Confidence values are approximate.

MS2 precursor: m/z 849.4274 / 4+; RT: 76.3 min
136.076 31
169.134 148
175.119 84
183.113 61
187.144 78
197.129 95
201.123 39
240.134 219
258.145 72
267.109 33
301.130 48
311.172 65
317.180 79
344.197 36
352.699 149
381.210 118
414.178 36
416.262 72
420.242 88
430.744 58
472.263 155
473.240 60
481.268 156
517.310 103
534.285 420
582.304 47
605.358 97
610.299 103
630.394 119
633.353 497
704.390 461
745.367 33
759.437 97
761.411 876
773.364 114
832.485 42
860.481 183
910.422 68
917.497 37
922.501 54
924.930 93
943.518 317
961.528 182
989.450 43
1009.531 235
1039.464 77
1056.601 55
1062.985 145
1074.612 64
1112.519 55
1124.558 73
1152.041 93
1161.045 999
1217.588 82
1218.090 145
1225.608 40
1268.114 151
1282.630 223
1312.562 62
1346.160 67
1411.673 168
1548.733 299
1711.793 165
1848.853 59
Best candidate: [TMTpro]-DNVAGVTLPVFEHYHEGTDSYELTGLAR
Assignment confidence: 99%
Modifications: a TMTpro tag on the N-terminus | Calculated mass: 3393.6802 Da | Mass error: +0.1 ppm | Share of listed intensity explained: 87% | Protein match: V-type proton ATPase subunit D (Atp6v1d, P57746) | Neutral mass: 3393.680 Da | Order not shown by the fragments: G25-A27
Assignments:
m/z 136.076: immonium Y
m/z 169.134: PV-CO internal
m/z 175.119: y1
m/z 183.113: VT-H2O internal
m/z 197.129: PV internal
m/z 201.123: VT internal
m/z 240.134: GVT-H2O internal
m/z 258.145: GVT internal
m/z 267.109: EH internal
m/z 301.130: HY internal
m/z 344.197: PVF internal
m/z 414.178: FEH internal
m/z 416.262: y4
m/z 420.242: b1
m/z 473.240: PVFE internal
m/z 517.310: y5
m/z 534.285: b2
m/z 605.358: a3
m/z 610.299: PVFEH internal
m/z 630.394: y6
m/z 633.353: b3
m/z 704.390: b4
m/z 759.437: y7
m/z 761.411: b5
m/z 773.364: PVFEHY internal
m/z 832.485: a6
m/z 860.481: b6
m/z 922.501: y8
m/z 924.930: y16++
m/z 943.518: b7-H2O
m/z 961.528: b7
m/z 989.450: y17++
m/z 1009.531: y9
m/z 1056.601: b8-H2O
m/z 1062.985: y18++
m/z 1074.612: b8
m/z 1112.519: y19++
m/z 1124.558: y10
m/z 1152.041: y20-H2O++
m/z 1161.045: y20++
m/z 1217.588: y21++
m/z 1218.090: y21++ isotope
m/z 1225.608: y11
m/z 1268.114: y22++
m/z 1282.630: y12
m/z 1346.160: y24++
m/z 1411.673: y13
m/z 1548.733: y14
m/z 1711.793: y15
m/z 1848.853: y16

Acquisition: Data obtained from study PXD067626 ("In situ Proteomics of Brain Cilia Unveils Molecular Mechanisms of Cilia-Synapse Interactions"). Organism of origin: Mus musculus. Sample details: extract: streptavidin-enriched biotinylated proteins; fraction: fraction 5. The peptides come from proteins digested with trypsin. The spectra were recorded with HCD fragmentation.